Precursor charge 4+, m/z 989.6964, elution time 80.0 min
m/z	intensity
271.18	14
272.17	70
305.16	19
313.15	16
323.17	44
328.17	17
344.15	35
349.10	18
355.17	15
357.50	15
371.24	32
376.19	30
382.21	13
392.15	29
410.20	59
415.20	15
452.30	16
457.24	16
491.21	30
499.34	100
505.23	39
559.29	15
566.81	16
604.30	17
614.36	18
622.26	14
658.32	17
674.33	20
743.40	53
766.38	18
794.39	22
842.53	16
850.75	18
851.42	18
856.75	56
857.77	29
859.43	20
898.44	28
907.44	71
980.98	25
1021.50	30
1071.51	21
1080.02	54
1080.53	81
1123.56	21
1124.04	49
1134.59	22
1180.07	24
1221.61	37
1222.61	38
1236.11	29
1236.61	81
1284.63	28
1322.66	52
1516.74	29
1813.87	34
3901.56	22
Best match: IFDEVMGC(cam)FSDSPPQSPTFPEAGHTSLYDEDKVPR [confident, 99%]
Modified residues: carbamidomethylation on C8; Elemental formula: C174H255N43O59S2; Monoisotopic mass: 3954.7717 Da; Mass error: -3.8 ppm; Bond coverage: 20 of 34; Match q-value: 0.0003; Species: Homo sapiens
Fragment assignments: {"y4": 499.34, "y19 2+ isotope": 1080.53, "y22 2+ isotope": 1236.61, "y16 2+": 907.44, "y2": 272.17, "SPPQ internal": 410.20, "y23 3+": 856.75, "y19 2+": 1080.02, "y6": 743.40, "y11": 1322.66, "PPQ internal": 323.17, "b4": 505.23, "y10 isotope": 1222.61, "y10": 1221.61, "DEV internal": 344.15, "y16": 1813.87, "y3": 371.24, "FDEV internal": 491.21, "y8": 1021.50, "b3": 376.19, "FDE internal": 392.15, "y13": 1516.74, "y22 2+": 1236.11, "y23 2+": 1284.63, "y16-H2O 2+": 898.44, "y17 2+": 980.98, "y14 2+": 794.39, "y9": 1134.59, "y19-NH3 2+": 1071.51, "y20 2+": 1123.56, "MGC(cam) internal": 349.10, "y5": 614.36, "PQSPTF internal": 658.32, "b5": 604.30, "PQS internal": 313.15, "y9-NH3 2+": 559.29}

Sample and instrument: Species sampled: Homo sapiens. Sample details: strain: HEK293; material: cells; extract: streptavidin pulldown; silac mix: light naive cells vs heavy SBP-tagged eIF4A1-expressing cells. Proteins were proteolysed with trypsin. Instrument = Q Exactive.